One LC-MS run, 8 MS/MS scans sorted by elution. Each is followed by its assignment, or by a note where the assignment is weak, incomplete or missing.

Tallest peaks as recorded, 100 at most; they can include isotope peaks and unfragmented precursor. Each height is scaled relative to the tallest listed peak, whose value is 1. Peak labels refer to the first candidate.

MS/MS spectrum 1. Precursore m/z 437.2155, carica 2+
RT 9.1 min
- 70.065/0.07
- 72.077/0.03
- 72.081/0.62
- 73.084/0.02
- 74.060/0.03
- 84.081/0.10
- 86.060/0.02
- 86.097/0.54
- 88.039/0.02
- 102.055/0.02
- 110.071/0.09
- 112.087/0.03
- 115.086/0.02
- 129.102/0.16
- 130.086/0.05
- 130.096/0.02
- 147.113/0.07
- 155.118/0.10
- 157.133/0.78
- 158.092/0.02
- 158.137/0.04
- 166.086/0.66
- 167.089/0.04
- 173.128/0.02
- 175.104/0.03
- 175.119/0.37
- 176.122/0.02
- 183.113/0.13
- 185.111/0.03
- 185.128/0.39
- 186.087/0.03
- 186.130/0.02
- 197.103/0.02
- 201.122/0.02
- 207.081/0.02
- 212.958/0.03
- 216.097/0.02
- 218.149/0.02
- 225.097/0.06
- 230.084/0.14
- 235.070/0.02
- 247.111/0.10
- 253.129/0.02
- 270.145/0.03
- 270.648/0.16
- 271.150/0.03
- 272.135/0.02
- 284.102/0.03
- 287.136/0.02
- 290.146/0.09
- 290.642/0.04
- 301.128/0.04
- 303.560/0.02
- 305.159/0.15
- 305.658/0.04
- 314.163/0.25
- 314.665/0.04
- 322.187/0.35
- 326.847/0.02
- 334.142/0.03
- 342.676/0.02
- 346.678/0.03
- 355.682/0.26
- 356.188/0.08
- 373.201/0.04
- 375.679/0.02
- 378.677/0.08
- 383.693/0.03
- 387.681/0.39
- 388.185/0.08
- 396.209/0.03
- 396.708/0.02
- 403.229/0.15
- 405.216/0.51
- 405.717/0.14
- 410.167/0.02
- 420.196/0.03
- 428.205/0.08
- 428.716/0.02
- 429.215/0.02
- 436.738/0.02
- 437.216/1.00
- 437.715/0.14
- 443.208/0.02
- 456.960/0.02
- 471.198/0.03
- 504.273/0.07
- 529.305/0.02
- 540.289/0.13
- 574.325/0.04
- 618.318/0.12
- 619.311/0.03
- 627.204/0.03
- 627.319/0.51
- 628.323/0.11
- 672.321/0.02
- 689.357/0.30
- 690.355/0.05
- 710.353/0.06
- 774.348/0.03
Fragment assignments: [(72.081, "imm V"), (73.084, "imm V iso1"), (86.097, "imm L/I"), (88.039, "imm D"), (110.071, "imm H"), (112.087, "imm R-NH3"), (158.092, "y1-NH3+"), (175.119, "y1+"), (176.122, "y1+ iso1"), (183.113, "b2-CH4SO+"), (197.103, "internal SH-CO"), (225.097, "internal SH"), (247.111, "b2+"), (270.145, "b3-CH4SO+"), (270.648, "y4++"), (271.150, "y4++ iso1"), (272.135, "y2-H2O+"), (290.146, "y2+"), (305.159, "y5-H2O++"), (305.658, "y5-H2O++ iso1"), (314.163, "y5++"), (314.665, "y5++ iso1"), (334.142, "b3+"), (355.682, "y6-CH4SO++"), (378.677, "y6-H2O++"), (387.681, "y6++"), (388.185, "y6++ iso1"), (403.229, "y3+"), (405.216, "parent-CH4SO++"), (405.717, "parent-CH4SO++ iso1"), (428.205, "parent-H2O++"), (437.216, "parent++"), (437.715, "parent++ iso1"), (443.208, "a4+"), (471.198, "b4+"), (540.289, "y4+"), (627.319, "y5+"), (628.323, "y5+ iso1"), (710.353, "y6-CH4SO+"), (774.348, "y6+")]
Match: VM[Oxidation]SHIDR
Confidence: 0.99
Molecular formula: C35H60N12O12S; Theoretical neutral mass: 872.4174 Da; Protein: N-acetyltaurine hydrolase (PTER, A6QLJ8); Cleavage: one end was not made by the enzyme

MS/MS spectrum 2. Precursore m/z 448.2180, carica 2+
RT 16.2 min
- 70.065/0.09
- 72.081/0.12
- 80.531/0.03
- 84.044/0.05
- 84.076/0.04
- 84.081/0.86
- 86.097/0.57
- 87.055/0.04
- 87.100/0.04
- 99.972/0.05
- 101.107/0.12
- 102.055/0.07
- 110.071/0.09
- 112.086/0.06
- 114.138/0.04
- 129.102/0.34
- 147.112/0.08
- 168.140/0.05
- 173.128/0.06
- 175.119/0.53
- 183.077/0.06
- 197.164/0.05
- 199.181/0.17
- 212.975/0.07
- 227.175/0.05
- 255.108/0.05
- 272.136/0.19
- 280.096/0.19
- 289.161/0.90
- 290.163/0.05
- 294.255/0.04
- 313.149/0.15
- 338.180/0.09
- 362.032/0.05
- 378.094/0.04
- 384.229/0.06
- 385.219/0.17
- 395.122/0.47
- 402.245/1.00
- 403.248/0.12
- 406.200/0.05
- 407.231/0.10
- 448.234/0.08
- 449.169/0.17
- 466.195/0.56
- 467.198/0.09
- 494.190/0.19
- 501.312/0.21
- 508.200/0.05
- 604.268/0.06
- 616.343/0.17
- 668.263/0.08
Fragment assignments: [(72.081, "imm V"), (84.081, "imm K-NH3"), (86.097, "imm L/I"), (87.055, "imm N"), (87.100, "imm L/I iso1"), (101.107, "a1+"), (112.086, "imm R-NH3"), (175.119, "y1+"), (272.136, "y2-NH3+"), (280.096, "b2+"), (289.161, "y2+"), (290.163, "y2+ iso1"), (378.094, "b3-NH3+"), (385.219, "y3-NH3+"), (395.122, "b3+"), (402.245, "y3+"), (403.248, "y3+ iso1"), (466.195, "a4+"), (467.198, "a4+ iso1"), (494.190, "b4+"), (501.312, "y4+"), (616.343, "y5+")]
Match: KC[Trioxidation]DVLNR
Confidence: 0.85
Molecular formula: C34H62N12O14S; Theoretical neutral mass: 894.4229 Da; Protein: Isoamyl acetate-hydrolyzing esterase 1 homolog (IAH1, Q3SZ16)

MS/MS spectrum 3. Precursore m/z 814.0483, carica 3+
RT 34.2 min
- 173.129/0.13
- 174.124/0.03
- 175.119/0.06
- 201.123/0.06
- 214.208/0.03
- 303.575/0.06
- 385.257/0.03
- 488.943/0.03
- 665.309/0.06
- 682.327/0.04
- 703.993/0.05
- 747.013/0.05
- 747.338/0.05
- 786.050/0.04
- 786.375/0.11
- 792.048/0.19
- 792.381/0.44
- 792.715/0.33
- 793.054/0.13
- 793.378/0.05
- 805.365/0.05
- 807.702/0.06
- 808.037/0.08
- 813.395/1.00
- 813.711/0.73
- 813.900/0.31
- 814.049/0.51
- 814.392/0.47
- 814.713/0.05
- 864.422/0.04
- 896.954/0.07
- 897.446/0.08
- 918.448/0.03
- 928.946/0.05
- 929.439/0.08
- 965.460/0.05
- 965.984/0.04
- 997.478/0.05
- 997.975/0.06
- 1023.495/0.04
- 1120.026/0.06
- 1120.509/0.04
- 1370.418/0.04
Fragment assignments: [(173.129, "a2+"), (175.119, "y1+"), (201.123, "b2+"), (385.257, "y3+"), (792.048, "parent-CH4SO+++"), (792.381, "parent-CH4SO+++ iso1"), (792.715, "parent-CH4SO+++ iso2"), (793.054, "parent-CH4SO+++ iso3"), (807.702, "parent-NH3+++"), (808.037, "parent-NH3+++ iso1"), (864.422, "y14++"), (928.946, "y15++"), (997.478, "y16++"), (997.975, "y16++ iso1")]
Match: SLEDHEAM[Oxidation]RPLEEENQEPLR with an M+2 precursor
Confidence: 0.90
Molecular formula: C100H160N30O39S; Theoretical neutral mass: 2437.1180 Da; Protein: Nestin (NES, A0AAA9SDR8)

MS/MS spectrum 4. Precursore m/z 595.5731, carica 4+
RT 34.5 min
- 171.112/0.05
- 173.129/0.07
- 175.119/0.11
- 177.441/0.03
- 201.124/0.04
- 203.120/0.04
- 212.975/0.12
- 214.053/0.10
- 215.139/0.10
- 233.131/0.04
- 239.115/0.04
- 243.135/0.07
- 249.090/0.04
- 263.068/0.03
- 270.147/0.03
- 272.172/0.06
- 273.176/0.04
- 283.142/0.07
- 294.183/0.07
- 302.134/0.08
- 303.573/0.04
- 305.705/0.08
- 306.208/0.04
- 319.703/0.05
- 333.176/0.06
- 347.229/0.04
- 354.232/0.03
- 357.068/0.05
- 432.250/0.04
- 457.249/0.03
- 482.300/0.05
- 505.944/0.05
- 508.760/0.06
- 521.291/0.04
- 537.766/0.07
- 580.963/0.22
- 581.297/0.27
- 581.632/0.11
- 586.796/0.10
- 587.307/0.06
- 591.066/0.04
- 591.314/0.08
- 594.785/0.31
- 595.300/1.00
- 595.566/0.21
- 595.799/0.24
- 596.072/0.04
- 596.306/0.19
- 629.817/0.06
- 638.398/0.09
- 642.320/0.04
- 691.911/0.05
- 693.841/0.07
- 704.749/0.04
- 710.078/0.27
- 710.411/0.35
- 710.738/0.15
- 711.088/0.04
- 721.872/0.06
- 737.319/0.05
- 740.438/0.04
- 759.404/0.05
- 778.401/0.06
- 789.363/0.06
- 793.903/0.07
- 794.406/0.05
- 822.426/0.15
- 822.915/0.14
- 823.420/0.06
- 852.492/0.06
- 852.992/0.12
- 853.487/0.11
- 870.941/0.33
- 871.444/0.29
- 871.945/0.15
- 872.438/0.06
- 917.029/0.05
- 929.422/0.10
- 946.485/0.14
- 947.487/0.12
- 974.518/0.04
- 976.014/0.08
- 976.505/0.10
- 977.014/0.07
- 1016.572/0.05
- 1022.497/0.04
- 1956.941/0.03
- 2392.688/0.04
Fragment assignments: [(272.172, "a3+"), (283.142, "b3-NH3+"), (319.703, "b6++"), (333.176, "y3+"), (432.250, "y4+"), (580.963, "y16+++"), (581.297, "y16+++ iso1"), (581.632, "y16+++ iso2"), (591.066, "parent-NH3++++"), (591.314, "parent-NH3++++ iso1"), (629.817, "y11++"), (638.398, "b6+"), (693.841, "y12++"), (793.903, "y14++"), (794.406, "y14++ iso1"), (870.941, "y16++"), (871.444, "y16++ iso1"), (871.945, "y16++ iso2"), (976.014, "y18++")]
Match: KNGKPLPGSLQSLRPDEEVGEK with an M+1 precursor
Confidence: 0.90
Molecular formula: C102H172N30O35; Theoretical neutral mass: 2377.2601 Da; Protein: Solute carrier family 22 member 2 (SLC22A2, E1BHW6)

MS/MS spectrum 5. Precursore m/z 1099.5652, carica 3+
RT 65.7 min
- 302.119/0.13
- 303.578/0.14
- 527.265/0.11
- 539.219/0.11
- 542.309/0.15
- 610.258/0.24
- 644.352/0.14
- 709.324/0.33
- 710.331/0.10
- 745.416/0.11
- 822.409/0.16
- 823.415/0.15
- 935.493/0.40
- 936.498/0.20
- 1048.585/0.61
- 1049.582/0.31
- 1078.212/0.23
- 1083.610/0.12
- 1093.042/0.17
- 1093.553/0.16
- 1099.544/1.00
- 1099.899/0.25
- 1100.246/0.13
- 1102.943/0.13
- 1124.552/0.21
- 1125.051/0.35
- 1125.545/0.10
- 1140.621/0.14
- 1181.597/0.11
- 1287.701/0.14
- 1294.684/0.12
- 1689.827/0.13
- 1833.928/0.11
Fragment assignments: [(539.219, "b6+"), (542.309, "y9++"), (610.258, "b7+"), (644.352, "y11++"), (709.324, "b8+"), (710.331, "b8+ iso1"), (745.416, "y6+"), (822.409, "b9+"), (823.415, "b9+ iso1"), (935.493, "b10+"), (936.498, "b10+ iso1"), (1048.585, "b11+"), (1049.582, "b11+ iso1"), (1083.610, "y9+"), (1124.552, "y21++"), (1125.051, "y21++ iso1"), (1125.545, "y21++ iso2"), (1140.621, "y10+"), (1287.701, "y11+"), (1689.827, "y15+"), (1833.928, "y17+")]
Match: TGGGEHAVLLLPGM[Oxidation]LGSGETDFGPQIENLNKK with an M+1 precursor
Confidence: 0.75
Next best: TGGGEHAVLLLP[Oxidation]GMLGSGETDFGPQIENLNKK with an M+1 precursor - 0.10
Same sequence; the site is what is uncertain.
Protein: Biphenyl hydrolase like (BPHL, F1MFG7)

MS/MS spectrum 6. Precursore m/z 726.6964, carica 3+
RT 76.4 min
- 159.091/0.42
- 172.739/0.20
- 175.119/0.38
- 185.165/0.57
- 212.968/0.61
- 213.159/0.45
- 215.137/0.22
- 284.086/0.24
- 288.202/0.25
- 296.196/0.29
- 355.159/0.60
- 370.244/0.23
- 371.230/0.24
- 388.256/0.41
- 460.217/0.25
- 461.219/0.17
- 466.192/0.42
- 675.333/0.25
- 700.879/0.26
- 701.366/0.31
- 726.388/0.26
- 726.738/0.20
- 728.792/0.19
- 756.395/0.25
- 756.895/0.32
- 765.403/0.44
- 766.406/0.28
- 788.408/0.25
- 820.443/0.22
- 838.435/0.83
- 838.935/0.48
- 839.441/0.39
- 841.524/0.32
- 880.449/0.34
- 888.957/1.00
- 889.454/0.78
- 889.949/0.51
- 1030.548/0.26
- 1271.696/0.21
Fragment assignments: [(175.119, "y1+"), (284.086, "b3-H2O+"), (288.202, "y2+"), (371.230, "internal KLE"), (675.333, "y5+"), (700.879, "y11++"), (756.395, "y12-NH3++"), (756.895, "y12-NH3++ iso1"), (788.408, "y6+"), (838.435, "y13++"), (838.935, "y13++ iso1"), (839.441, "y13++ iso2"), (880.449, "y14-NH3++"), (888.957, "y14++"), (889.454, "y14++ iso1"), (889.949, "y14++ iso2"), (1030.548, "y8+"), (1271.696, "y10+")]
Match: EGDVTFQEQINKLEEELR with an M+1 precursor
Confidence: 0.99
Molecular formula: C93H149N25O35; Theoretical neutral mass: 2176.0648 Da; Protein: GRIP and coiled-coil domain containing 2 (GCC2, E1BB16)

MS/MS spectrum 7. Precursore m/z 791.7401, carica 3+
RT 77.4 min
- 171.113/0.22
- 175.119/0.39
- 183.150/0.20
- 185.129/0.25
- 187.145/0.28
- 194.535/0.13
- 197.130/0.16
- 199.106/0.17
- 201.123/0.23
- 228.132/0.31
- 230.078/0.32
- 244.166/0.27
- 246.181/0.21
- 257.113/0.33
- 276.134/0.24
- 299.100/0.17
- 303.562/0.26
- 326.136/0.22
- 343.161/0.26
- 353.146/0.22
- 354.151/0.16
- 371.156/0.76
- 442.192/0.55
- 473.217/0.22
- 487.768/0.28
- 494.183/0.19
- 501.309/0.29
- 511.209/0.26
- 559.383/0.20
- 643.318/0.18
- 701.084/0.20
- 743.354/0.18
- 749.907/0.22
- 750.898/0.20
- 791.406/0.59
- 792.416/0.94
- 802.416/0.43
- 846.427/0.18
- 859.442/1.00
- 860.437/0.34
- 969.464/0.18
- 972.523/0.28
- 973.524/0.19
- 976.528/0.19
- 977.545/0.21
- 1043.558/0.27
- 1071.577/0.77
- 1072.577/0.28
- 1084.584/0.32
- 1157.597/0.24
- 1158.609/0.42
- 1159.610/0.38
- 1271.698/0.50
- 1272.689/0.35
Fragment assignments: [(228.132, "internal GAV"), (246.181, "y2+"), (257.113, "b2+"), (343.161, "a3+"), (353.146, "b3-H2O+"), (371.156, "b3+"), (442.192, "b4+"), (487.768, "y8++"), (511.209, "b5-H2O+"), (559.383, "y5+"), (749.907, "y14++"), (1071.577, "y9+"), (1072.577, "y9+ iso1"), (1158.609, "y10+"), (1159.610, "y10+ iso1"), (1271.698, "y11+")]
Match: [Formyl]-LDNASAFQGAVISPHYDSLLVK
Confidence: 0.40

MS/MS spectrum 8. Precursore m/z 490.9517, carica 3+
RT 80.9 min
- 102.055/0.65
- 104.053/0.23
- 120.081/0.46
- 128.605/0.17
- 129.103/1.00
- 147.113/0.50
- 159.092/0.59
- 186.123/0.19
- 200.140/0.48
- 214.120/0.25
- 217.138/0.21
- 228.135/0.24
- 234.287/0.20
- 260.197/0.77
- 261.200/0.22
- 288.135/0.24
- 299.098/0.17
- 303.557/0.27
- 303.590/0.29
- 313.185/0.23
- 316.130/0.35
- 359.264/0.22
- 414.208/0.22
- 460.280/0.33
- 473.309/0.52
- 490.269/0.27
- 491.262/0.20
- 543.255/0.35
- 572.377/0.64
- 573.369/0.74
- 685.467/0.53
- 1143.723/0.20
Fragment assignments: [(102.055, "imm E"), (129.103, "y1-H2O+"), (147.113, "y1+"), (159.092, "imm W"), (186.123, "internal VN-CO"), (200.140, "a2+"), (214.120, "internal VN"), (228.135, "b2+"), (260.197, "y2+"), (261.200, "y2+ iso1"), (288.135, "internal WE-CO"), (313.185, "internal VNV"), (316.130, "internal WE"), (359.264, "y3+"), (414.208, "b3+"), (473.309, "y4+"), (543.255, "b4+"), (572.377, "y5+"), (685.467, "y6+")]
Match: NLWELELVNVLK with an M+1 precursor
Confidence: 0.99
Molecular formula: C69H112N16O19; Theoretical neutral mass: 1468.8290 Da; Protein: Ankyrin repeat and SAM domain-containing protein 1A (ANKS1A, A0A3Q1MSQ6)

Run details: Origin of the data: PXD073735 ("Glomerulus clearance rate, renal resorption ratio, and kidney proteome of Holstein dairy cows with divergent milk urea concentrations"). The sample was sourced from Bos taurus. Experimental condition: strain: German Holstein; material: kidney cortex and medulla; medium: total mixed ration, 15% crude protein. Digestion enzyme: trypsin. The measurements were made on Q Exactive HF.